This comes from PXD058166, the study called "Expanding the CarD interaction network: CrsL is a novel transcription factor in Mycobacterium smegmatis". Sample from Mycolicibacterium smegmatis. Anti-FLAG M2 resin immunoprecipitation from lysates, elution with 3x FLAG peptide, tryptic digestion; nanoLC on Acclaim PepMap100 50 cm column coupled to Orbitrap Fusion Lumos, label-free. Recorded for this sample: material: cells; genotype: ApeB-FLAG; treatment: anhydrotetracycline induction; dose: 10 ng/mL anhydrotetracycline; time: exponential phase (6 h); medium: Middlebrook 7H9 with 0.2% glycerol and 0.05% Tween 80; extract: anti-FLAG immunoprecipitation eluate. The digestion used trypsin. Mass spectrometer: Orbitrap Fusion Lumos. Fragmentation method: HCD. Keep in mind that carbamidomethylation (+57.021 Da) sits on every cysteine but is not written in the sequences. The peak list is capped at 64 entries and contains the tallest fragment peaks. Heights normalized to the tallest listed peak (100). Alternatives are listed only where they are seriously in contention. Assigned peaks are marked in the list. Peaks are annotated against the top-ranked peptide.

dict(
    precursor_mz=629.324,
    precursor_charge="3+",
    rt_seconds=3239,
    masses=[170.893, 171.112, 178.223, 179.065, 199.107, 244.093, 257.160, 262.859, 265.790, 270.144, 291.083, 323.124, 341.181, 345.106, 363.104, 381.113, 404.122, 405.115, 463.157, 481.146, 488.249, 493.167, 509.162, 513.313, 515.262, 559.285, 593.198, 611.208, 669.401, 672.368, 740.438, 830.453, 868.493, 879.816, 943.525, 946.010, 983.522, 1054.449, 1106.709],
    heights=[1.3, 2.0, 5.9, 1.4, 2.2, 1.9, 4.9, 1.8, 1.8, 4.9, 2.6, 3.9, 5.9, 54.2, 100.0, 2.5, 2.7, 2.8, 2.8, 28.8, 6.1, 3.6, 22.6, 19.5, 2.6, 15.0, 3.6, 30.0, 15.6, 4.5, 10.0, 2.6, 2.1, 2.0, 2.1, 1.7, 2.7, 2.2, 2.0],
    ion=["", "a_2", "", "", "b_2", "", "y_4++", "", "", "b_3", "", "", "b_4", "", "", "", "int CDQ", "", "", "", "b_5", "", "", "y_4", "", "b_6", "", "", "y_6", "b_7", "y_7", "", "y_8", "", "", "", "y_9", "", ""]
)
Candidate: (+26)-TAAAFALACDQAGVPLQR, highly likely, 90%
Calculated monoisotopic mass: 1884.9516 Da; Protein's organism: Mycolicibacterium smegmatis; Order taken from the database: T1-A2, A8-C9, G13-V14, P15-R18